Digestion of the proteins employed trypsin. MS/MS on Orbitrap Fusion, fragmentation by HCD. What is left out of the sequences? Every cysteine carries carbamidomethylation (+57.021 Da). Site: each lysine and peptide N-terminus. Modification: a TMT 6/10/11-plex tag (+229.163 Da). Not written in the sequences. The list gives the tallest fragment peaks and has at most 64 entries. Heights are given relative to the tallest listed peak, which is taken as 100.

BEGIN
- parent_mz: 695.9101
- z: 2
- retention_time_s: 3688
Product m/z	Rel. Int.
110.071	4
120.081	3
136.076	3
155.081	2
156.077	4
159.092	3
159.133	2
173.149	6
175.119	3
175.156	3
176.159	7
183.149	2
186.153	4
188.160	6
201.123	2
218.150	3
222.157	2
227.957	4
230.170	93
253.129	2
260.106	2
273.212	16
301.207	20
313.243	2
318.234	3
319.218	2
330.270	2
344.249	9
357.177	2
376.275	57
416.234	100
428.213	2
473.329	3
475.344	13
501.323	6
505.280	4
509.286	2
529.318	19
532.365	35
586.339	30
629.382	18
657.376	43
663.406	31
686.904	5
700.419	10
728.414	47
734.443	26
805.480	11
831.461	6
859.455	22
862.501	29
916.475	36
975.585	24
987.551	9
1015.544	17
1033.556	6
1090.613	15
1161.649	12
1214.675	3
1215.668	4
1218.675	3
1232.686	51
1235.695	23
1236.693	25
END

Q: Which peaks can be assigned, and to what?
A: y1 (376.275), y2 (475.344), y3 (532.365), y4 (663.406), y5 (734.443), y6 (805.480), y7 (862.501), y8 (975.585), y9 (1090.613), b1 (301.207), b2 (416.234), b3 (529.318), b4 (586.339), b5 (657.376), b6 (728.414), b7 (859.455), b8 (916.475), b9 (1015.544), a1 (273.212), a3 (501.323), a5 (629.382), a6 (700.419), a7 (831.461), a9 (987.551), precursor-H2O++ (686.904), AMG internal (260.106), DLGA internal (357.177), cleaved tag (230.170)

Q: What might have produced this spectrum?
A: ADLGAAMGVK (very strong)

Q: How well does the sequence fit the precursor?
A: A theoretical m/z of 695.9101 puts the error at +0.1 ppm.

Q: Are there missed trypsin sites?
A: No.

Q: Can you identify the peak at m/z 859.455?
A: The m/z 859.455 peak is b7, meaning the first 7 residues (ADLGAAM), charge 1+.